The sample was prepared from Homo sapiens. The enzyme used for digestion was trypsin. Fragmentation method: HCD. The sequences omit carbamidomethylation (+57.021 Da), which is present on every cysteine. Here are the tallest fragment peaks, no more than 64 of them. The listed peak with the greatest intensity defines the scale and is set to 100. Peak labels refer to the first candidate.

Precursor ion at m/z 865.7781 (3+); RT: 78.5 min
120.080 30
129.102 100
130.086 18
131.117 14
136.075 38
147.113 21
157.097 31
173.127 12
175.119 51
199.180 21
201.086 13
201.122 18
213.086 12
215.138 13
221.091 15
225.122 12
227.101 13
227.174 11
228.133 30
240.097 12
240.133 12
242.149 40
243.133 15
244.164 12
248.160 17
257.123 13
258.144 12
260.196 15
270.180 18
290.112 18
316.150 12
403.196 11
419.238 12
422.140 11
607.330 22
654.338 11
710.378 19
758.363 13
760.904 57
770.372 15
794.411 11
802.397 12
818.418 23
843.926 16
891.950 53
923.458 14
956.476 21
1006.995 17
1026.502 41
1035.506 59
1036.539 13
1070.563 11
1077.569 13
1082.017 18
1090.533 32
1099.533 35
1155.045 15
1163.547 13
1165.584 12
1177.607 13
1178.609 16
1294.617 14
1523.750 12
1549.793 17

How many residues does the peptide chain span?
22 amino acid residues.

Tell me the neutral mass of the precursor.
2594.312 Da, found by subtracting 1.00728 from the m/z and multiplying the difference by 3.

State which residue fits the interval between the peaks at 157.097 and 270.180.
The gap comes to 113.083. The residue that fits is leucine or isoleucine (L/I), residue mass 113.084.

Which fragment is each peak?
120.080 immonium F; 129.102 a1; 157.097 b1; 173.127 TV-CO internal; 175.119 y1; 201.086 AE internal; 201.122 TV internal; 215.138 TL internal; 242.149 LQ internal; 257.123 QQ internal; 270.180 b2; 607.330 y4; 710.378 y12++; 760.904 y13++; 818.418 y14++; 891.950 y15++; 956.476 y16++; 1006.995 y17++; 1026.502 y18-H2O++; 1035.506 y18++; 1090.533 y19-H2O++; 1099.533 y19++; 1155.045 y20-NH3++

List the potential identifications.
- [Carbamyl]-ILQQGTEFDTLAETVLADRFER: firm

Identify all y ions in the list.
y1, y4, y12, y13, y14, y15, y16, y17, y18 and y19.